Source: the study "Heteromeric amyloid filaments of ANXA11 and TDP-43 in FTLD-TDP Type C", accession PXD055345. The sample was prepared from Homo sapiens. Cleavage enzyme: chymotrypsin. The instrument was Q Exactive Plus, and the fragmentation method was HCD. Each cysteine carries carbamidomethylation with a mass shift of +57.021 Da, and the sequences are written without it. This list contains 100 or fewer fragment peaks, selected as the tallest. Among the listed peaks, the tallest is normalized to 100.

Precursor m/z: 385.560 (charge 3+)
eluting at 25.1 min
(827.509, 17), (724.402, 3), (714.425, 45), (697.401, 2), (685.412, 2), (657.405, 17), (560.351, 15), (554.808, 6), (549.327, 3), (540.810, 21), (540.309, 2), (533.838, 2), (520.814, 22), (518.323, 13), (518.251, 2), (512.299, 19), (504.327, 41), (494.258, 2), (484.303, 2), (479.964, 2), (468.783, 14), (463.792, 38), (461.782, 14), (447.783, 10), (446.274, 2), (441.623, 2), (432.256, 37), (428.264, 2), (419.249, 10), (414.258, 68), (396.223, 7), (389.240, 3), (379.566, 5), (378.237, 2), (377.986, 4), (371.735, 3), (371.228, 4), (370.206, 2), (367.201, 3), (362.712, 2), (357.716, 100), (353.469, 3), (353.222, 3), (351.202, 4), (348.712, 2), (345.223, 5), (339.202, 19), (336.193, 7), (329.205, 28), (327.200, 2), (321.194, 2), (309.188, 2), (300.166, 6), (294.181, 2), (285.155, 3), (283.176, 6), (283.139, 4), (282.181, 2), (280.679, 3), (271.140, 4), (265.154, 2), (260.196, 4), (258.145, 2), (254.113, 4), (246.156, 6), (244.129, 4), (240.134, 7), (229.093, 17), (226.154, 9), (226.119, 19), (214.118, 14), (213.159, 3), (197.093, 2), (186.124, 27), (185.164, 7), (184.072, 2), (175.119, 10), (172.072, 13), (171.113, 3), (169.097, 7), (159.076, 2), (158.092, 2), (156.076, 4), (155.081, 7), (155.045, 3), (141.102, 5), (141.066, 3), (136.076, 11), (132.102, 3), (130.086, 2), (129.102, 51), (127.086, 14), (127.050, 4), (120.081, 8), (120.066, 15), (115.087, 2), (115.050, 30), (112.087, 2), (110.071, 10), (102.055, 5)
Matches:
1. GGNVLGPKSVAR | 0.99
PTMs: none | Intensity explained: 62% | Cleavages seen: 11 of 11 | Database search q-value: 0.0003 | Source protein: Large ribosomal subunit protein eL8 (RPL7A, P62424) | Residues: 238-249 | Order not shown by the fragments: none
Assignments:
175.119 → y1 +R
246.156 → y2 +A
345.223 → y3 +V
432.256 → y4 +S
560.351 → y5 +K
280.679 → y5²⁺
657.405 → y6 +P
329.205 → y6²⁺
714.425 → y7 +G
357.716 → y7²⁺
827.509 → y8 +L
414.258 → y8²⁺
463.792 → y9²⁺ +V
520.814 → y10²⁺ +N
549.327 → y11²⁺ +G
115.050 → b2 +GG
229.093 → b3 +N
158.092 → y1-NH3
697.401 → y7-NH3
348.712 → y7-H2O²⁺
512.299 → y10-NH3²⁺
540.810 → y11-NH3²⁺
127.086 → GP-CO internal
155.081 → GP internal
171.113 → LG internal
172.072 → GN internal
185.164 → VL-CO internal
186.124 → NV-CO internal
213.159 → VL internal
214.118 → NV internal
226.154 → PK internal
240.134 → SVA-H2O internal
258.145 → SVA internal
271.140 → GNV internal
283.176 → GPK internal
327.200 → NVL internal
370.206 → GPKS internal
112.087 → R-NH3 immonium